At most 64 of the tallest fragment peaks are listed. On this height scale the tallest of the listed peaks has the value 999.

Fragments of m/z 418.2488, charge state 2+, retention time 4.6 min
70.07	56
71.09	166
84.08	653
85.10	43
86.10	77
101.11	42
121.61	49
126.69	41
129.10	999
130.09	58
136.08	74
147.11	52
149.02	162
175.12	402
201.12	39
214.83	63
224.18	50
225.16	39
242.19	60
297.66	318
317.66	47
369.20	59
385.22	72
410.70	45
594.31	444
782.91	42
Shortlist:
- KLPQGHR (80%)
Measured neutral mass: 834.483 Da
Peak identities: 84.08 [immonium K-NH3], 594.31 [y5], 175.12 [y1], 297.66 [y5++], 86.10 [immonium L/I], 242.19 [b2], 369.20 [y3], 70.07 [immonium P], 224.18 [b2-H2O], 101.11 [a1], 225.16 [b2-NH3]

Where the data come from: The sample was sourced from Nasonia vitripennis. The protease used was trypsin. Acquisition was done on Q Exactive HF.